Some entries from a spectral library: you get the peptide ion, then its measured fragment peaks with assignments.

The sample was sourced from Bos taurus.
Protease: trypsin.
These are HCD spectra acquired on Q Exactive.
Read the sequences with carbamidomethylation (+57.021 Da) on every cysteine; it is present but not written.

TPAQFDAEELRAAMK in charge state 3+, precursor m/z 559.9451
(141.102, 10.2) <internal PA-CO>
(147.113, 21.7) <y1>
(159.092, 4.7)
(169.097, 10.1) <internal PA>
(171.113, 23.4) <a2>
(175.119, 6.2)
(183.076, 7.1)
(187.086, 21.5)
(199.107, 21.0) <b2>
(200.103, 12.5) <internal AQ>
(201.122, 4.1)
(215.138, 4.7) <internal EL-CO>
(216.082, 23.2)
(226.118, 5.2)
(243.134, 8.5) <internal EL>
(246.124, 54.4)
(249.160, 8.1)
(252.134, 7.4) <b3-H2O>
(257.162, 4.4)
(258.144, 7.4)
(270.144, 13.7) <b3>
(274.119, 59.7)
(275.171, 7.4)
(277.154, 8.5)
(278.154, 7.6) <y2>
(287.172, 4.2)
(297.155, 12.0) <internal PAQ>
(303.983, 6.8)
(345.210, 9.8) <y6^2>
(387.201, 5.6)
(398.203, 7.6) <b4>
(491.241, 16.6)
(509.770, 17.4) <y9^2>
(520.585, 4.3)
(520.922, 5.4)
(526.264, 76.4) <y14^3>
(553.943, 7.0) <p-H2O^3>
(554.274, 11.7) <p-NH3^3>
(567.285, 12.7) <y10^2>
(576.332, 4.2) <y5>
(601.316, 14.8)
(604.330, 21.9)
(614.800, 4.8)
(640.819, 53.6) <y11^2>
(650.318, 7.5)
(689.411, 7.1) <y6>
(695.841, 12.8) <y12-H2O^2>
(696.338, 31.5) <y12-NH3^2>
(700.846, 8.2) <b13^2>
(704.847, 26.9) <y12^2>
(723.348, 4.9)
(730.350, 4.6)
(733.372, 43.7)
(740.366, 63.1) <y13^2>
(788.891, 11.2) <y14^2>
(789.394, 14.2) <y14^2 isotope>
(818.451, 7.4) <y7>
(843.442, 12.0)
(846.456, 100.0)
(947.500, 7.3) <y8>
(1003.493, 5.0)
(1018.534, 8.9) <y9>
(1133.560, 10.4) <y10>
(1280.632, 9.9) <y11>
Chance of being right: 99%

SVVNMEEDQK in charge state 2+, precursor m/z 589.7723
(147.113, 36.9) <y1>
(155.035, 7.9)
(156.066, 8.8)
(159.113, 100.0) <a2>
(175.118, 12.5)
(183.113, 12.8)
(187.108, 80.3) <b2>
(187.144, 8.8)
(199.180, 13.5)
(201.088, 7.3)
(201.124, 27.8)
(214.119, 19.3)
(215.140, 11.9)
(216.099, 16.3)
(216.958, 59.2)
(229.118, 10.1)
(234.145, 17.9)
(244.093, 31.4)
(248.160, 10.2)
(251.103, 10.1)
(258.144, 21.9) <y2-NH3>
(260.196, 48.3)
(275.172, 17.9) <y2>
(286.178, 9.1) <b3>
(303.972, 9.8)
(304.006, 8.7)
(312.155, 17.1)
(330.167, 33.2)
(347.192, 7.7)
(372.149, 10.9)
(375.229, 23.7)
(388.217, 20.1)
(389.155, 9.9)
(390.201, 10.5) <y3>
(402.236, 14.0)
(407.166, 10.2)
(415.255, 23.9)
(476.272, 9.4)
(519.240, 16.6) <y4>
(557.785, 9.0)
(571.339, 17.8)
(572.307, 11.4)
(581.265, 12.2) <p-NH3^2>
(594.266, 13.4)
(628.261, 12.5)
(648.280, 17.1) <y5>
(650.286, 8.9)
(693.334, 31.6)
(713.341, 13.9)
(751.328, 10.6)
(777.339, 12.0)
(779.323, 32.1) <y6>
(785.557, 7.4)
(838.361, 10.3)
(851.379, 7.9)
(863.434, 31.1)
(876.336, 12.3) <y7-NH3>
(888.392, 7.4)
(893.365, 61.0) <y7>
(934.474, 27.1)
(935.489, 12.2)
(952.402, 26.6)
(953.368, 10.7)
(992.438, 60.2) <y8>
Chance of being right: 99%